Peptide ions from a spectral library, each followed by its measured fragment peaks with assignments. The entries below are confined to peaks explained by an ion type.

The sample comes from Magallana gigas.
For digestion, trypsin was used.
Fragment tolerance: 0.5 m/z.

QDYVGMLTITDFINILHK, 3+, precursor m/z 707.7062
BEGIN PEAKS
489.26 5 b_4-NH3+
546.26 8 b_5-NH3+
624.45 6 y_5+
658.18 13 y_11++
737.57 5 y_6+
780.23 13 y_13++
789.35 5 b_7-H2O+
808.73 100 y_14++
857.89 11 y_15++
884.50 6 y_7+
939.78 24 y_16++
979.18 15 b_17-H2O++
999.57 7 y_8+
1100.63 8 y_9+
1101.62 5 y_9+ M+1
END PEAKS
Chance of being right: 0.99

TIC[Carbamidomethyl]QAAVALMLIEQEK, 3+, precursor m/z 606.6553
BEGIN PEAKS
386.30 7 y_3-H2O+
387.26 8 y_3-NH3+
404.30 22 y_3+
408.32 12 b_8++
464.88 40 b_9++
530.44 70 b_10++
533.26 54 y_4+
586.95 100 b_11++
643.54 81 b_12++
645.40 9 b_6+
646.40 60 y_5+
647.39 12 y_5+ M+1
708.16 28 b_13++
744.41 17 b_7+
759.44 39 y_6+
760.43 12 y_6+ M+1
802.61 28 y_14++
815.44 23 b_8+
836.65 18 b_15++
872.44 9 y_7-H2O+
890.45 21 y_7+
928.46 29 b_9+
929.50 10 b_9+ M+1
1059.50 22 b_10+
1172.58 10 b_11+
END PEAKS
Chance of being right: 0.99